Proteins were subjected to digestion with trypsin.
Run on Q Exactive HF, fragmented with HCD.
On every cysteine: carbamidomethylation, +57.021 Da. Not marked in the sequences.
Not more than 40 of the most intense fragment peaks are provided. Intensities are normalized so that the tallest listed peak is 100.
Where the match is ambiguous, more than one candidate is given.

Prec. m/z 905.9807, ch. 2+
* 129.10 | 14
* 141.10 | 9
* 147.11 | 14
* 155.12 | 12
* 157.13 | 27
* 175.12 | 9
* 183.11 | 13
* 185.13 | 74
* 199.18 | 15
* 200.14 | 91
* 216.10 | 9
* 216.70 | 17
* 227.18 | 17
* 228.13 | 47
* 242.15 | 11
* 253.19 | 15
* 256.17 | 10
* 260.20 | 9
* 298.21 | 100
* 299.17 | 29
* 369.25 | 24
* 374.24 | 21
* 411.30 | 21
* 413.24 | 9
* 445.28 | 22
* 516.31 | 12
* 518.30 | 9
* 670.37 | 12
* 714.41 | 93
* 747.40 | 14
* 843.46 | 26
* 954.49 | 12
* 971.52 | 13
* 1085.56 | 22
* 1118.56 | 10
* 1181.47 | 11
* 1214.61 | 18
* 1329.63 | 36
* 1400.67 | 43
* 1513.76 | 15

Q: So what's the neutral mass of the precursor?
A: Computed: 1809.947 Da. Method: (m/z − 1.00728) × 2.

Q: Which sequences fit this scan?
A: AIILADENQEPTAANLK
Est. probability: 99%
Could also be: none close

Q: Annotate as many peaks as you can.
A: [(129.10, "y1-18"), (147.11, "y1"), (157.13, "a2"), (185.13, "b2"), (199.18, "internal II-28"), (200.14, "internal NL-28"), (227.18, "internal II"), (228.13, "internal NL"), (260.20, "y2"), (298.21, "b3"), (299.17, "internal ANL"), (374.24, "y3"), (411.30, "b4"), (413.24, "internal ILAD"), (445.28, "y4"), (516.31, "y5"), (714.41, "y7"), (843.46, "y8"), (954.49, "y9-17"), (971.52, "y9"), (1085.56, "y10"), (1214.61, "y11"), (1329.63, "y12"), (1400.67, "y13"), (1513.76, "y14")]